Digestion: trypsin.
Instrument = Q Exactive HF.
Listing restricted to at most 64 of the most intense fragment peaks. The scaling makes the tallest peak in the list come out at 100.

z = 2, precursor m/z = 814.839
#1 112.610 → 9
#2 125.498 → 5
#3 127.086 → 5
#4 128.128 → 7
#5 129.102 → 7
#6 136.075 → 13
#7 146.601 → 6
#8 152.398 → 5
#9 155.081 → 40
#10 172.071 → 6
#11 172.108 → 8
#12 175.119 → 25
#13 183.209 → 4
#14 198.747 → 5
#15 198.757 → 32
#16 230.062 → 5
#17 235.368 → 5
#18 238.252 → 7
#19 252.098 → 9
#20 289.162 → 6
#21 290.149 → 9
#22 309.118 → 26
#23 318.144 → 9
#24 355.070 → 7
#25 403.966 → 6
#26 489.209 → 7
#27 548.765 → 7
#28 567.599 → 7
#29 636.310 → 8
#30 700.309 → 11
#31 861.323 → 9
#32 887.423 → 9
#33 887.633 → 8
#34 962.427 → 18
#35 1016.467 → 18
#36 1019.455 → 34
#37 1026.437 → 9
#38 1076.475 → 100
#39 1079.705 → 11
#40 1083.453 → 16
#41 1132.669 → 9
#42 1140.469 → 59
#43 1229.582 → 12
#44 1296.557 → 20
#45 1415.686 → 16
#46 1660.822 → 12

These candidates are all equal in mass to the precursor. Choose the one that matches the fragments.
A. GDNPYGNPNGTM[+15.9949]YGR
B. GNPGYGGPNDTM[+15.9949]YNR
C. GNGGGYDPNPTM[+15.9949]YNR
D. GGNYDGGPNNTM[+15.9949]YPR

Answer: B

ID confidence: 0.99
Peak annotations: 175.119 (y1) | 289.162 (y2) | 1026.437 (y8) | 1083.453 (y9) | 1140.469 (y10) | 172.071 (b2) | 489.209 (b5) | 700.309 (b8) | 636.310 (y5-CH4SO) | 962.427 (y8-CH4SO) | 1019.455 (y9-CH4SO) | 1076.475 (y10-CH4SO) | 1296.557 (y12-CH4SO) | 252.098 (b3-NH3) | 309.118 (b4-NH3) | 318.144 (internal PGY) | 136.075 (immonium Y)